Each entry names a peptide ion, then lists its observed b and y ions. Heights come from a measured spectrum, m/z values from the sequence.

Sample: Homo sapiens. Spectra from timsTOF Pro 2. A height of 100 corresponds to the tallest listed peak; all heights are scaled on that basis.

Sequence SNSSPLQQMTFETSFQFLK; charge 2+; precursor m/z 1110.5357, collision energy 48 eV
260.197|76 (y(2)), 376.146|63 (b(4)), 407.265|87 (y(3)),
473.199|61 (b(5)), 535.324|100 (y(4)), 586.283|83 (b(6)),
682.392|90 (y(5)), 714.342|83 (b(7)), 769.424|43 (y(6)),
842.400|42 (b(8)), 870.472|50 (y(7)), 973.441|90 (b(9)),
999.515|57 (y(8)), 1074.488|75 (b(10)), 1146.583|67 (y(9)),
1221.557|25 (b(11)), 1247.631|48 (y(10)), 1350.599|37 (b(12)),
1378.671|55 (y(11)), 1451.647|41 (b(13)), 1506.730|71 (y(12)),
1634.788|50 (y(13))

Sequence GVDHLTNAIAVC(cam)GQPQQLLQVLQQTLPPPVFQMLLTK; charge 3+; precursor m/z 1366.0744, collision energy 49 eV
808.395|75 (b(8)), 1041.095|56 (y(18)++), 1173.670|9 (y(10)),
1242.655|100 (b(23)++), 1251.615|59 (b(12)), 1270.723|55 (y(11)),
1413.750|54 (b(26)++), 1436.695|89 (b(14)), 1612.913|21 (y(14))

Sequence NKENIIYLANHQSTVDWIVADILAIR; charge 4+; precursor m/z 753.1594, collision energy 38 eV
288.203|30 (y(2)), 359.240|21 (y(3)), 372.188|24 (b(3)),
438.235|15 (b(7)++), 472.324|27 (y(4)), 486.231|24 (b(4)),
585.408|78 (y(5)), 599.315|36 (b(5)), 655.846|27 (b(11)++),
700.435|57 (y(6)), 712.399|51 (b(6)), 719.875|19 (b(12)++),
763.392|15 (b(13)++), 771.472|100 (y(7)), 813.915|26 (b(14)++),
863.450|13 (b(15)++), 870.541|63 (y(8)), 875.462|17 (b(7)),
920.963|60 (b(16)++), 983.625|20 (y(9)), 988.546|23 (b(8)),
1014.003|36 (b(17)++), 1059.583|13 (b(9)), 1070.545|22 (b(18)++),
1120.079|13 (b(19)++), 1155.598|20 (b(20)++), 1169.704|10 (y(10)),
1213.111|11 (b(21)++), 1284.731|9 (y(11)), 1310.685|2 (b(11))

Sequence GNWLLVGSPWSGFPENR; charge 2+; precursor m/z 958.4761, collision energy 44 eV
289.162|15 (y(2)), 358.151|35 (b(3)), 418.204|15 (y(3)),
471.235|28 (b(4)), 515.257|100 (y(4)), 584.319|38 (b(5)),
662.326|13 (y(5)), 683.388|32 (b(6)), 719.347|19 (y(6)),
740.409|16 (b(7)), 806.379|16 (y(7)), 827.441|9 (b(8)),
924.494|15 (b(9)), 992.458|13 (y(8)), 1089.511|46 (y(9)),
1110.573|12 (b(10)), 1176.543|19 (y(10)), 1197.605|15 (b(11)),
1233.565|44 (y(11)), 1254.627|13 (b(12)), 1332.633|29 (y(12)),
1401.695|4 (b(13)), 1445.717|11 (y(13))

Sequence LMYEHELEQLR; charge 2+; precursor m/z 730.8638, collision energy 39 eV
416.262|81 (y(3)), 545.304|65 (y(4)), 658.388|93 (y(5)),
674.297|42 (b(5)), 787.431|88 (y(6)), 924.490|100 (y(7)),
1216.596|74 (y(9))